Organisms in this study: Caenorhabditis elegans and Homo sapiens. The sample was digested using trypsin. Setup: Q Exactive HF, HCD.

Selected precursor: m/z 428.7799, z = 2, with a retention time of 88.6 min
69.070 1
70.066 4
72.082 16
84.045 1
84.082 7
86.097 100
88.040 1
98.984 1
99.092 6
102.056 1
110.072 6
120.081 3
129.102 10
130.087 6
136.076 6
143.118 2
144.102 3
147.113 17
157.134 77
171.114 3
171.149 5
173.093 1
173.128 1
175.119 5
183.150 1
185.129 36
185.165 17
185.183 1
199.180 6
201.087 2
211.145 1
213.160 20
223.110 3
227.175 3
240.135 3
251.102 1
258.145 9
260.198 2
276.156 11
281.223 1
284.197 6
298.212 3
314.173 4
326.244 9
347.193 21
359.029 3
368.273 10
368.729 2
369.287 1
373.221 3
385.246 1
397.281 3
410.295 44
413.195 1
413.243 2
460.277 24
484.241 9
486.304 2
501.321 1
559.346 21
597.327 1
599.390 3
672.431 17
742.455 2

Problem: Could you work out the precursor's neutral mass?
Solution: Subtract 1.00728 from the m/z and multiply the result by 2: 855.545 Da.

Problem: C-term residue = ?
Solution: Lysine, symbol K.

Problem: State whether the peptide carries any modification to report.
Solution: No, none to report.

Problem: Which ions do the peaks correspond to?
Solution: 147.113 [y1] | 276.156 [y2] | 347.193 [y3] | 460.277 [y4] | 559.346 [y5] | 672.431 [y6] | 185.129 [b2] | 298.212 [b3] | 397.281 [b4] | 129.102 [y1-H2O] | 130.087 [y1-NH3] | 258.145 [y2-H2O] | 157.134 [a2] | 369.287 [a4] | 173.093 [internal-AE-CO] | 185.165 [internal-IV-CO] | 199.180 [internal-LI-CO] | 201.087 [internal-AE] | 213.160 [internal-IV] | 227.175 [internal-LI] | 284.197 [internal-VLA] | 314.173 [internal-LAE] | 326.244 [internal-LIV] | 413.243 [internal-VLAE] | 72.082 [immonium V] | 84.045 [immonium E-H2O] | 84.082 [immonium K-NH3] | 86.097 [immonium L/I] | 102.056 [immonium E]

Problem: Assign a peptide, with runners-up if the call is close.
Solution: {"ALIVLAEK": 0.99}

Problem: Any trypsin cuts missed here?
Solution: None were missed.